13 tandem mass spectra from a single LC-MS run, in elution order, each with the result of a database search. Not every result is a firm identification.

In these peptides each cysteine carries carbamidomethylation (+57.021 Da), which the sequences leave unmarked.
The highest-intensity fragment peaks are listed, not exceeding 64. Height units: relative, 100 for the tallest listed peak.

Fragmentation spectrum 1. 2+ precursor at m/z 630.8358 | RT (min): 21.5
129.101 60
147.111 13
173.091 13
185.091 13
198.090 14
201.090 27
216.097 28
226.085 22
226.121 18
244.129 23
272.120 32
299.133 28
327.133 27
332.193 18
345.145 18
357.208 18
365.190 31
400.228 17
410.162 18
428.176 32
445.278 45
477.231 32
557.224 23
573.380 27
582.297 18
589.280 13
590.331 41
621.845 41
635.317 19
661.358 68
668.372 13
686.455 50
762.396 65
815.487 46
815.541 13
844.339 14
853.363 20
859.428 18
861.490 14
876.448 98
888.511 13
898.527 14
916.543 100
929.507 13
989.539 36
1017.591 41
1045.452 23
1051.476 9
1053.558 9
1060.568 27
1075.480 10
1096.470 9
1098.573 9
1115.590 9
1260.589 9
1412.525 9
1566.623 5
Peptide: no peptide assigned

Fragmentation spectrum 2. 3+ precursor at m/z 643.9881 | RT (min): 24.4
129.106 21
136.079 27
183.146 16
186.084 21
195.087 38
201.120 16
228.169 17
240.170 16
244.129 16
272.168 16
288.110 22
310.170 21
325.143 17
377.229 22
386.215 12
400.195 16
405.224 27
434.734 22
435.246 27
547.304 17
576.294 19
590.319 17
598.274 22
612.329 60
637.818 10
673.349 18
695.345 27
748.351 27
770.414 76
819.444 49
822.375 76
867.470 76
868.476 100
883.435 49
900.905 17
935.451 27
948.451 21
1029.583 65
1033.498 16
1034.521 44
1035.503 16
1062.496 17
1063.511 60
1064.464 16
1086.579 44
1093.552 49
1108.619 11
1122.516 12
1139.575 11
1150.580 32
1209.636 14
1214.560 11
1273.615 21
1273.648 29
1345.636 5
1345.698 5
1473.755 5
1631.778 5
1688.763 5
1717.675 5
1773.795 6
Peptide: LGQSEAAPLQHNM[Oxidation]NIYK
Conf.: leaning, 70%
Other candidates: none close
Explained peaks: 867.470 is b9, 1063.511 is y8, 883.435 is b16-H2O++, 1273.648 is y10, 136.079 is immonium Y, 935.451 is y7

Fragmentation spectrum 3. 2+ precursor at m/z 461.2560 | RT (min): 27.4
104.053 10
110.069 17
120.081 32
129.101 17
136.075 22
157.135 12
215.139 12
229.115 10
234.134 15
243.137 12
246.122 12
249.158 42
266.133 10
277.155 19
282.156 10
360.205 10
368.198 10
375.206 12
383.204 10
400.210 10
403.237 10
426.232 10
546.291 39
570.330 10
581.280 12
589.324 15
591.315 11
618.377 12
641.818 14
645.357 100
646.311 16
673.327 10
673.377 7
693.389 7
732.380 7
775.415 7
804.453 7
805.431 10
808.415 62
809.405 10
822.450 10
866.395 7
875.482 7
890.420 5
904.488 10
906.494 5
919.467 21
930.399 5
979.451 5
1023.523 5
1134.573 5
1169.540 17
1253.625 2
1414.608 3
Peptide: unknown

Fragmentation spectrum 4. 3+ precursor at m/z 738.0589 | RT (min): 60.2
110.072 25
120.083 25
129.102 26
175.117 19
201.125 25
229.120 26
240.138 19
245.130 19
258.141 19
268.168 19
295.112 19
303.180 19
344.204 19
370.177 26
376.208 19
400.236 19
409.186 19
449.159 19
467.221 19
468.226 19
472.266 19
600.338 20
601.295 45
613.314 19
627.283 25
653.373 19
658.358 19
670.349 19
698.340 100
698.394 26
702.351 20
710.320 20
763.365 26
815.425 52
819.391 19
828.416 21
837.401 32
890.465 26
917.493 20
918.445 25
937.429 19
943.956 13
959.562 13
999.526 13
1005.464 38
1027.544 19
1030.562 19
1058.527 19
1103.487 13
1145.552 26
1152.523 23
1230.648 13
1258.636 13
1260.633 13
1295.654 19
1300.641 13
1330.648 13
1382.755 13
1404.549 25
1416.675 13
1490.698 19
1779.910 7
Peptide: KPEVEDEDAKKPSKSAAVQR
Conf.: tentative, 50%
Other candidates: none close
Explained peaks: 698.340 is b6, 815.425 is y15++, 175.117 is y1, 303.180 is y2, 472.266 is y9++

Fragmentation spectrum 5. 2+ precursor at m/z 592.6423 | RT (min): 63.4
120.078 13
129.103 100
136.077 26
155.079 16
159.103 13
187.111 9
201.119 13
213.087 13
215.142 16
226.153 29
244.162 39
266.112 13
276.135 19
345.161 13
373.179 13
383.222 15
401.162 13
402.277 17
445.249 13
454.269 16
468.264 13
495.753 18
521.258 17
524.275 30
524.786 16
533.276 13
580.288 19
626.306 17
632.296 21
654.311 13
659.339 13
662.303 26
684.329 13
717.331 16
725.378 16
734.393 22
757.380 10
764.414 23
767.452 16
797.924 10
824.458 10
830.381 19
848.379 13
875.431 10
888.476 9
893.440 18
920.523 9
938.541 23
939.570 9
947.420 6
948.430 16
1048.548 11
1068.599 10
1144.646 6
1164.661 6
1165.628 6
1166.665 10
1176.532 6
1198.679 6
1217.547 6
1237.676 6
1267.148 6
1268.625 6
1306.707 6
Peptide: unassigned

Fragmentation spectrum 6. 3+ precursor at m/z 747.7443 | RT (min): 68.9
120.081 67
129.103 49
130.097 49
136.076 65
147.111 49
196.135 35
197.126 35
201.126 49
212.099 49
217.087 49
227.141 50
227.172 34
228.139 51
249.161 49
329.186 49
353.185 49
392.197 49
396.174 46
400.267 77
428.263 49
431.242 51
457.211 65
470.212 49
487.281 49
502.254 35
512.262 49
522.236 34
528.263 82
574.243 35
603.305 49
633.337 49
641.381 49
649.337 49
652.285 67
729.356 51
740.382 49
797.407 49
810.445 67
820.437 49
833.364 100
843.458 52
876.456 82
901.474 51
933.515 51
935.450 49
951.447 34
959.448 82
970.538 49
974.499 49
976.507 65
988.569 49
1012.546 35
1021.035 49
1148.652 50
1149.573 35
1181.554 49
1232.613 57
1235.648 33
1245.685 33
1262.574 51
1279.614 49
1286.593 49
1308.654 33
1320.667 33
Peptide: not identified

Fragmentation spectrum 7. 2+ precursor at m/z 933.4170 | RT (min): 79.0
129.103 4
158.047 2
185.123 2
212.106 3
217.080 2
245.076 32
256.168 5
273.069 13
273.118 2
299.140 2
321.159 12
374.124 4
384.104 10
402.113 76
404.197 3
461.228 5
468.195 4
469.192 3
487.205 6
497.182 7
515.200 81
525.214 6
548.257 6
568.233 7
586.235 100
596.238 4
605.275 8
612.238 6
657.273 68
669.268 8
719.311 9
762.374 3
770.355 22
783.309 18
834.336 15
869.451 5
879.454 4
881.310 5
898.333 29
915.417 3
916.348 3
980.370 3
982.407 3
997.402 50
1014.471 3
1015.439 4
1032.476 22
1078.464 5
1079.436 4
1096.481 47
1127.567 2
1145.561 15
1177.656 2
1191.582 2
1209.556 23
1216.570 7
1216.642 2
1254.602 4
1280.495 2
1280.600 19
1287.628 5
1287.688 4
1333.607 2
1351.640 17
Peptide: no confident match

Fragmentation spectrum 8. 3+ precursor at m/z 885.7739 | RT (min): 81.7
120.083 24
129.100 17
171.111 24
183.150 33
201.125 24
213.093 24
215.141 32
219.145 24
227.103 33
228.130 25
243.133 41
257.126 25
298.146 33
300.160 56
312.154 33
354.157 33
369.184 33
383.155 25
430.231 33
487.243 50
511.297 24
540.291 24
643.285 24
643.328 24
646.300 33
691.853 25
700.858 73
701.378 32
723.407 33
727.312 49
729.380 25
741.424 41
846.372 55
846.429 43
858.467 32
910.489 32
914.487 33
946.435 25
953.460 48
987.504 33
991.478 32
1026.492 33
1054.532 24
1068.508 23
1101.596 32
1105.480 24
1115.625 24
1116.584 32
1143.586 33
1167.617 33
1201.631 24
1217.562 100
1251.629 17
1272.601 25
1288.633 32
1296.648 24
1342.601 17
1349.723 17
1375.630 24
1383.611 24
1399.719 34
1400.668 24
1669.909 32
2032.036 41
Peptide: no peptide assigned
Seems to contain ions of: ADIEIKAPDVDISAPEFDIEGPEGK [z=3] - 430.231 is y4, 729.380 is y7, 991.478 is y9, 1217.562 is y11, 1375.630 is y13

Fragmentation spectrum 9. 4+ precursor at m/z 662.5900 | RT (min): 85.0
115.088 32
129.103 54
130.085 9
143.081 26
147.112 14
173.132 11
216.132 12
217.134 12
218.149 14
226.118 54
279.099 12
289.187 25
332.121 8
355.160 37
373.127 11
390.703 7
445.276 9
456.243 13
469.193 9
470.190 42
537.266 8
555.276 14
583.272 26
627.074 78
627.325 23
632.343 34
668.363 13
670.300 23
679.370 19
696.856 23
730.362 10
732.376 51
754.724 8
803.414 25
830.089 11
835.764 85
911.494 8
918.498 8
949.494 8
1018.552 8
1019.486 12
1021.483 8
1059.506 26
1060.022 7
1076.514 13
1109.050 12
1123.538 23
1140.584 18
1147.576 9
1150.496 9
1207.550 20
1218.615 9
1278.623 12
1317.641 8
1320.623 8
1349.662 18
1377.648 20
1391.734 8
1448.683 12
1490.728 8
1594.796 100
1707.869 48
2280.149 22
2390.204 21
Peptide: unassigned

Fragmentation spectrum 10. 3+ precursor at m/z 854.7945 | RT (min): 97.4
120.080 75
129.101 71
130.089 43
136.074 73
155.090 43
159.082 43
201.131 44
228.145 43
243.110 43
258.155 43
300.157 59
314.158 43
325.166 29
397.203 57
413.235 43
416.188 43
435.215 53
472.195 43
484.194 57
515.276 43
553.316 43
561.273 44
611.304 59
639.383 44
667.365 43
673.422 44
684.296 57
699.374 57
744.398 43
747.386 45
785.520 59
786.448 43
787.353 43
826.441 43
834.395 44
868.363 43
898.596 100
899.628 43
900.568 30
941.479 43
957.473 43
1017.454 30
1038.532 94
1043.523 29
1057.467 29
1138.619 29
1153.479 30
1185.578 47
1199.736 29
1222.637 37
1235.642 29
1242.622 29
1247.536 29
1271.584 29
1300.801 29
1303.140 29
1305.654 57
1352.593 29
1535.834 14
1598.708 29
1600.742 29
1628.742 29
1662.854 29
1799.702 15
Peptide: no peptide assigned

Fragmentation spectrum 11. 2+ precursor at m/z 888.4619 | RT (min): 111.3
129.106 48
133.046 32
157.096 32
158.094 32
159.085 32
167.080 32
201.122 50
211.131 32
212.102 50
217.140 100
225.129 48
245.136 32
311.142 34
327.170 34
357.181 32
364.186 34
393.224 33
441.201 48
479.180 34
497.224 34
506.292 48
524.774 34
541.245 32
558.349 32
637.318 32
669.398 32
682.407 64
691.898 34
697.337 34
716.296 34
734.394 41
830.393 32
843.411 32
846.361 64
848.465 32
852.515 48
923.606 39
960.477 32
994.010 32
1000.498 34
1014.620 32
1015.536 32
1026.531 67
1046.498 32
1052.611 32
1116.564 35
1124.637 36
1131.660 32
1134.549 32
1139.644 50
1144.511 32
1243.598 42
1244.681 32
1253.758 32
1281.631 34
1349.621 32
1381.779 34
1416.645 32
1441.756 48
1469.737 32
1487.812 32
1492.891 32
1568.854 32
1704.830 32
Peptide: TVYATPQLPTNPSASTK
Conf.: doubtful, 35%
Other candidates: none close
Explained peaks: 201.122 is b2, 1441.756 is b14, 364.186 is b3, 1015.536 is y10

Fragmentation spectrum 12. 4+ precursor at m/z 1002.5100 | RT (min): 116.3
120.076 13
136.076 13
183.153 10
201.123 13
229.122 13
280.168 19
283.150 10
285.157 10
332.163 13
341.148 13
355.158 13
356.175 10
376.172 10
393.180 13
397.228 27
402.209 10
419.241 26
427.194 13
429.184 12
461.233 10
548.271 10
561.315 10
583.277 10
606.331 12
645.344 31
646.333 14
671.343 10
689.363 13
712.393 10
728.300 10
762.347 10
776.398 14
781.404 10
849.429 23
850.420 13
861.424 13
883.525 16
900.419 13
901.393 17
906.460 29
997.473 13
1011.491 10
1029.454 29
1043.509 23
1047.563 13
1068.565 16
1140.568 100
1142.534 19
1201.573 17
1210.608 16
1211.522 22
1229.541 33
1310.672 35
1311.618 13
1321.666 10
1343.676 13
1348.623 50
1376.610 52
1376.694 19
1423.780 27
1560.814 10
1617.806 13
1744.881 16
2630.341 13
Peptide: none found

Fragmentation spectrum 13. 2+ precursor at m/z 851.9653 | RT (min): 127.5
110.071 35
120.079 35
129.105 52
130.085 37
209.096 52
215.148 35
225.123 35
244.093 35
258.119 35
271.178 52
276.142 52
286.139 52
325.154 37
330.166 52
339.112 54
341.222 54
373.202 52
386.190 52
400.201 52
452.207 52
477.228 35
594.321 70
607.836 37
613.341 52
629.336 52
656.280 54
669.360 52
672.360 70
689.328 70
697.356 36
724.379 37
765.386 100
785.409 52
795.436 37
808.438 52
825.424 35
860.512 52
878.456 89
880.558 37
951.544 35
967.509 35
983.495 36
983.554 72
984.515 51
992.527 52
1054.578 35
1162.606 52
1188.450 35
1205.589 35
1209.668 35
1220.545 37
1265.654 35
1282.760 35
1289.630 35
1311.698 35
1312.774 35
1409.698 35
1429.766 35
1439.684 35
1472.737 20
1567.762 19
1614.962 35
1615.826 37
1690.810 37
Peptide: no reliable match

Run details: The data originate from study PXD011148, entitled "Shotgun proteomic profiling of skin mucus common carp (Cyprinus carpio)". Sample: Cyprinus carpio. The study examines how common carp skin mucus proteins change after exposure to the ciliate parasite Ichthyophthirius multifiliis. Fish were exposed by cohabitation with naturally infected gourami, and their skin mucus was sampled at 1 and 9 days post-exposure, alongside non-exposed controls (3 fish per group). Conditions of this sample: material: skin mucus; treatment: Ichthyophthirius multifiliis exposure by cohabitation; time: 9 days post-exposure; group: exposed 9 days. Digestion: trypsin. The peptides were measured on TripleTOF 5600.